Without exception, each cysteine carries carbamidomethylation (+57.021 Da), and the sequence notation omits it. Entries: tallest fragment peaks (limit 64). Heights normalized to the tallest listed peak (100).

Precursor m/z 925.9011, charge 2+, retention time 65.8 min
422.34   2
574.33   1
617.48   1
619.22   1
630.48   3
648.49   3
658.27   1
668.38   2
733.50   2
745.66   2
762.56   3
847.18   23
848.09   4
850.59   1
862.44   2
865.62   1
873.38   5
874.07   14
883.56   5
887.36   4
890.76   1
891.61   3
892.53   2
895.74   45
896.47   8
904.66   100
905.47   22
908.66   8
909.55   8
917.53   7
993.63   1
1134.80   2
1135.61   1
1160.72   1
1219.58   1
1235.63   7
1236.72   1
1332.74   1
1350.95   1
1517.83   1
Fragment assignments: 422.34 = y3; 648.49 = y5; 762.56 = y6; 891.61 = y7; 1235.63 = y10; 847.18 = y15 2+; 630.48 = y5-H2O; 1332.74 = y11-H2O; 892.53 = y7 M+1; 1236.72 = y10 M+1
Match: [+43.0058]-DGGNNDTGWENPEFKK
Conf.: 85%
Mods: carbamylation on the N-terminus
Formula: C78H111N23O30
Precursor error: +0.5 ppm
Explained intensity: 16%
Bonds covered: 6 of 15
From protein: Oligopeptide ABC transporter periplasmic oligopeptide-binding protein OppA (oppA, A0A165B611)
Protein positions: 464-479
Residues whose order the peaks leave open: G2-D6, T7-W9, P12-E13, F14-K16

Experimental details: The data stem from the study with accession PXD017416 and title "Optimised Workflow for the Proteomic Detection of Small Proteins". This one is from Bacillus subtilis subsp. subtilis str. 168. Sample conditions: strain: 168 trp+; material: cells; extract: Lys-C digest; method: LTQ Orbitrap Elite, CID. The peptide ions were fragmented by CID. Fragment m/z values are accurate only to about 0.5.